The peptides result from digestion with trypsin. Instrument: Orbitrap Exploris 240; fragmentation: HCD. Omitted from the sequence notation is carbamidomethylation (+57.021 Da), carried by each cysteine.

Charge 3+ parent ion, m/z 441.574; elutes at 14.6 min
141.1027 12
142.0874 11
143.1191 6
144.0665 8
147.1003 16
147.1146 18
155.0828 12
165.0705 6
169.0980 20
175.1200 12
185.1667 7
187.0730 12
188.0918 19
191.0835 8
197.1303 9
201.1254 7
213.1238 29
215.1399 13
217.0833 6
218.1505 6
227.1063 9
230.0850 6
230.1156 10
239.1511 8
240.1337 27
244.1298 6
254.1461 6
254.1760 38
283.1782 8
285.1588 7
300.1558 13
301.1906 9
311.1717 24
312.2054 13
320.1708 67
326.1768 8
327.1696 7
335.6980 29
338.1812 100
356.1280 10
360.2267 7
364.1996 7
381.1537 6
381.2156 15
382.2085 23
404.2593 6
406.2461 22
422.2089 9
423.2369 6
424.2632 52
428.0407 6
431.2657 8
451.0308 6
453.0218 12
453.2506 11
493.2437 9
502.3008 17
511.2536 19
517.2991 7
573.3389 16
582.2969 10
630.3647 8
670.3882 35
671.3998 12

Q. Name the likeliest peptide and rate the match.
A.
1. EAAPAAAAPAAAAAAK, 99%

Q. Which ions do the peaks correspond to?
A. y1 = 147.1146, y2-NH3 = 201.1254, y2 = 218.1505, internal AAP = 240.1337, a3 = 244.1298, internal AAAA = 285.1588, internal AAPA = 311.1717, y8++ = 335.6980, y4 = 360.2267, internal PAAAA = 382.2085, b5-H2O = 422.2089, y5 = 431.2657, internal PAAAAA = 453.2506, b6-H2O = 493.2437, y6 = 502.3008, b6 = 511.2536, y7 = 573.3389, b7 = 582.2969, y8 = 670.3882